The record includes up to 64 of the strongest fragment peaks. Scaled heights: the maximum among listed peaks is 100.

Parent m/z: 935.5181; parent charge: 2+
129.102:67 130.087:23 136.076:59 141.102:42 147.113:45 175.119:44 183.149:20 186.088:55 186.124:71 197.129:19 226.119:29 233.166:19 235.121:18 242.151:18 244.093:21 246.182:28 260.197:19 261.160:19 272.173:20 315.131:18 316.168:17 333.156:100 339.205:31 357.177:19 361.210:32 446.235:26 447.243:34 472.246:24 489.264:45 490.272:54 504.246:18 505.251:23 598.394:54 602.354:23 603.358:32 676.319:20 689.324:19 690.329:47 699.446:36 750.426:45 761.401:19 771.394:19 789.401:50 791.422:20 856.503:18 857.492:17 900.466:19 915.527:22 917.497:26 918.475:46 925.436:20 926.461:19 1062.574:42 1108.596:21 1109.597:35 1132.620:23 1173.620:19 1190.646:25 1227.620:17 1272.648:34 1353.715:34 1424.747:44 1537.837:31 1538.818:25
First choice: K(+57.02)FIAYQFTDTPLQIK
Certainty: 65%
Competing matches: (+57.02)-KFIAYQFTDTPLQIK (20%); anything else (15%)
These differ only in where the modification sits.
Taxon: Homo sapiens
Identified fragments for the leading candidate:
- y1, 147.11
- y2, 260.20
- y5, 598.39
- y6, 699.45
- y8, 915.53
- y9, 1062.57
- y10, 1190.65
- y11, 1353.72
- y12, 1424.75
- y13, 1537.84
- b10, 1272.65
- y1-H2O, 129.10
- y1-NH3, 130.09
- y10-NH3, 1173.62
- b2-NH3, 316.17
- b6-NH3, 791.42
- PLQ internal, 339.21
- imm Y, 136.08

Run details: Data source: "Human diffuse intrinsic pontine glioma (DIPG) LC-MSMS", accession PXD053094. Species sampled: Homo sapiens. Experimental condition: material: anti-Flag immunoprecipitate from whole-cell lysate; extract: Flag affinity pull-down, SDS-PAGE gel bands. Peptides were produced with trypsin as the protease. How were the spectra acquired? On Q Exactive HF, using HCD.